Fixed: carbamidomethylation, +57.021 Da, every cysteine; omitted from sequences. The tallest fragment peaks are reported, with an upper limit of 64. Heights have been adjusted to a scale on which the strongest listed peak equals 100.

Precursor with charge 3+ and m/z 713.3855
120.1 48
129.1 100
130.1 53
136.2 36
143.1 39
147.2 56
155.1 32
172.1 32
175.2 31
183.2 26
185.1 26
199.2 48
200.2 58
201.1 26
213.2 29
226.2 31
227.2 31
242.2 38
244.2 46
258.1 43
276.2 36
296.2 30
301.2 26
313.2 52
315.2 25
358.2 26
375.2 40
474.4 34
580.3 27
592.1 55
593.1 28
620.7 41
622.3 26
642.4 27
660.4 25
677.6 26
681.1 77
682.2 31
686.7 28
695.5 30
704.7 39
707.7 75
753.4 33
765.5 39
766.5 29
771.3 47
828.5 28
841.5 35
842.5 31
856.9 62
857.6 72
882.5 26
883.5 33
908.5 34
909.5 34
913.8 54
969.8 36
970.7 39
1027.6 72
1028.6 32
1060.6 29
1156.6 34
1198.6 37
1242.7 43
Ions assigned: y1-H2O at 129.1 | y1 at 147.2 | a2 at 172.1 | b2-NH3 at 183.2 | b2 at 200.2 | y2 at 276.2 | b3 at 313.2 | y3-NH3 at 358.2 | y3 at 375.2 | y4 at 474.4 | b6-H2O at 580.3 | y12++ at 622.3 | precursor-H2O+++ at 707.7 | y15++ at 771.3 | y16++ at 828.5 | y8 at 841.5 | y17++ at 856.9 | b18++ at 882.5 | y18++ at 913.8 | y10 at 1027.6 | y10 M+1 at 1028.6 | y12 at 1242.7
Candidate: QALLGDANISKGEGPNVVVEK (confidence 0.98)
Modified residues: none | Chemical formula: C92H156N26O32 | Calculated mass: 2137.1379 Da | Precursor error: -1.5 ppm | Species: Exaiptasia diaphana | Stretches of unproven order: Q1-A2, A7-I9, S10-K11, G12-E13, G14-V17

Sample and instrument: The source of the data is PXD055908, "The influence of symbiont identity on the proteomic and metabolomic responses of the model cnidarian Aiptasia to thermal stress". Derived from Exaiptasia diaphana. Sample details: material: host tissue fraction (symbionts removed). The enzyme used for digestion was trypsin. The measurements used Orbitrap Fusion Lumos as the mass spectrometer and HCD for fragmentation. Expect fragment mass errors of up to 0.5 m/z.